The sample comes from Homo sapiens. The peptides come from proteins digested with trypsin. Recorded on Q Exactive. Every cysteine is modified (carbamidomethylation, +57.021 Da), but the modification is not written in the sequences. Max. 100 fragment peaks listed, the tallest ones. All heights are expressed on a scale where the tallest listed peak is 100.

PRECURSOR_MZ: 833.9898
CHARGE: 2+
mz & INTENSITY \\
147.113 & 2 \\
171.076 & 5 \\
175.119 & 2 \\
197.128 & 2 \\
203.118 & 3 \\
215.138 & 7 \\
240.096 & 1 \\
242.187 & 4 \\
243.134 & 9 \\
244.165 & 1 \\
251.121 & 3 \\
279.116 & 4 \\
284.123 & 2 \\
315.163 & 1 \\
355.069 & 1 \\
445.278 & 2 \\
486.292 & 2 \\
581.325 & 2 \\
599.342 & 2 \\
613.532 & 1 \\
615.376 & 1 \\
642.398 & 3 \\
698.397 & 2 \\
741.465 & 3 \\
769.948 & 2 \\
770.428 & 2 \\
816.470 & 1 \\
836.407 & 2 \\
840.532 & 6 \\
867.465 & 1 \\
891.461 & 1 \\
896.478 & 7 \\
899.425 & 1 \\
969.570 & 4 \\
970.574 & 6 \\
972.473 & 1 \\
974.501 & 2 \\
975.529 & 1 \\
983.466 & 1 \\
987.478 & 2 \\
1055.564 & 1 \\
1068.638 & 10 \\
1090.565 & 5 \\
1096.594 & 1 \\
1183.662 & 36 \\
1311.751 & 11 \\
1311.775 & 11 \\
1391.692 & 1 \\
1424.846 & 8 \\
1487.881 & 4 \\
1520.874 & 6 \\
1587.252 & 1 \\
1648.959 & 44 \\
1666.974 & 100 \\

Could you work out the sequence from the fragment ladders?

Since the precursor at m/z 833.9898 has charge 2+, its neutral mass is 1665.965 Da.

y series, C-terminal residue first, counted from water plus a proton (19.018):
y1 147.113: +128.095 = K
y 486.292: +339.179 = residues left unassigned
y 642.398: +156.106 = R
y 741.465: +99.067 = V
y 840.532: +99.067 = V
y 969.570: +129.038 = E
y 1068.638: +99.068 = V
y 1183.662: +115.024 = D
y 1311.775: +128.113 = K
y 1424.846: +113.071 = L/I
Whole peptide (MH+) minus the last y ion: 242.13 = a gap that could be E + L/I, or K + N

From a start of one proton (1.007), the b ions read from the N-terminal end:
b2 243.134: +242.127 = a gap that could be E + L/I, or K + N
b 599.342: +356.208 = residues left unassigned
b 698.397: +99.055 = V
b 1520.874: +822.477 = residues left unassigned
Interval from the last b ion to the full peptide (MH+ less H2O): 128.09 = K

Reading, N- to C-terminus: [242.127 Da]LKDVEVVR[339.179 Da]K (unresolved stretches are given as masses). L stands for leucine or isoleucine, which have the same mass.

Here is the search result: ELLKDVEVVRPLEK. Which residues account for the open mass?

EL accounts for the 242.127 gap (calc. 242.127).
PLE accounts for the 339.179 gap (calc. 339.179).
Total: 1665.967 Da calculated, 1665.965 Da from the precursor.

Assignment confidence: 99%
Fragment assignments: y1 = 147.113; y4 = 486.292; y5 = 642.398; y6 = 741.465; y7 = 840.532; y8 = 969.570; y9 = 1068.638; y10 = 1183.662; y11 = 1311.775; y12 = 1424.846; b2 = 243.134; b5 = 599.342; b6 = 698.397; b13 = 1520.874; b5-H2O = 581.325; a2 = 215.138; precursor = 1666.974